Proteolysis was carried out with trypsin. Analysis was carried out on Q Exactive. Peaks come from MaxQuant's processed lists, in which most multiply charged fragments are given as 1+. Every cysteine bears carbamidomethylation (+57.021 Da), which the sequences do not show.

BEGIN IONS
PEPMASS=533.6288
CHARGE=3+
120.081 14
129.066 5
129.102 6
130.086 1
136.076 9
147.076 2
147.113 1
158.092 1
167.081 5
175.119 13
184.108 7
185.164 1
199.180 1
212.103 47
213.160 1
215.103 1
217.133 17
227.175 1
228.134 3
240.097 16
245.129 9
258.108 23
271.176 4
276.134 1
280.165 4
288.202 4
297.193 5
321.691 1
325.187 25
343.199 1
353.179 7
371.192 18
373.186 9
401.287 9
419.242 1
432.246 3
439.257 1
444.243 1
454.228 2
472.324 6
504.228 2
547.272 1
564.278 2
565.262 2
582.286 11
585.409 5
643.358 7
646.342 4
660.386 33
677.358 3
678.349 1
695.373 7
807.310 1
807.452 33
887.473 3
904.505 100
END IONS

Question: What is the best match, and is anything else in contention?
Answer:
1. EQIPNIPFQMLLR (0.99)

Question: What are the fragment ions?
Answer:
120.08	immonium F
158.09	y1-NH3
175.12	y1
184.11	internal PN-CO
199.18	internal LL-CO
212.10	internal PN
217.13	internal PF-CO
227.18	internal LL
228.13	internal NI
240.10	b2-H2O
245.13	internal PF
258.11	b2
271.18	y2-NH3
276.13	internal FQ
288.20	y2
325.19	internal IPN
343.20	a3
353.18	b3-H2O
371.19	b3
373.19	internal PFQ
401.29	y3
444.24	y7-NH3++
504.23	internal PFQM
564.28	b5-H2O
565.26	b5-NH3
582.29	b5
643.36	y5-NH3
660.39	y5
677.36	b6-H2O
678.35	b6-NH3
695.37	b6
807.45	y6
887.47	y7-NH3
904.51	y7

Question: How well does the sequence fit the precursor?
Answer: Theory gives m/z 533.6290; the error is then -0.3 ppm.

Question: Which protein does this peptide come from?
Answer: Pyruvate carboxylase (NEMVEDRAFT_v1g178585, A7RIZ1), residues 650 to 662 (other genes whose proteins hold it: 1).

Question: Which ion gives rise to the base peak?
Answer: m/z 904.505 represents y7, namely the last 7 residues (PFQMLLR), charge 1+.